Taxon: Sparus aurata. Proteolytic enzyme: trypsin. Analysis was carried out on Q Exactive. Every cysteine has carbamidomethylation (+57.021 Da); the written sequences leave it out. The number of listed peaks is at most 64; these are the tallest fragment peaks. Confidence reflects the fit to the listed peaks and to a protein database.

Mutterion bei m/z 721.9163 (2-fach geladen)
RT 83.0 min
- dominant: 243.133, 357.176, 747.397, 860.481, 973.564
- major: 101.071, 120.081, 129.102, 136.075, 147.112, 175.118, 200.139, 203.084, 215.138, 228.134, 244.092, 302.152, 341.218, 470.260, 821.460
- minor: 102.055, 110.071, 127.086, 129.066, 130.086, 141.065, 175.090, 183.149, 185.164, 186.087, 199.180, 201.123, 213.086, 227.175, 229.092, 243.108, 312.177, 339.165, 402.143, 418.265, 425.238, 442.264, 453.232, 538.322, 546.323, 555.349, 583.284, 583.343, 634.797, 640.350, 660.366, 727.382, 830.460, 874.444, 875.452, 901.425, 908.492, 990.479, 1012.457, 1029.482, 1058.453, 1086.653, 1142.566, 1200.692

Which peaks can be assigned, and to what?
Q immonium at 101.071, E immonium at 102.055, y1-18 at 129.102, y1-17 at 130.086, y1 at 147.112, QG internal at 186.087, LL-28 internal at 199.180, NL-28 internal at 200.139, IS internal at 201.123, a2 at 215.138, LL internal at 227.175, NL internal at 228.134, NQ internal at 243.108, b2 at 243.133, EN internal at 244.092, b3-18 at 339.165, NLL internal at 341.218, b3 at 357.176, y4 at 418.265, a4 at 442.264, b4-17 at 453.232, b4 at 470.260, y5 at 546.323, a5 at 555.349, b5 at 583.343, y6 at 660.366, y7 at 747.397, y8 at 860.481, y9 at 973.564, y10 at 1086.653, y11 at 1200.692

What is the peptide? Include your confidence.
IENLLISNQGTIK, confident, 99%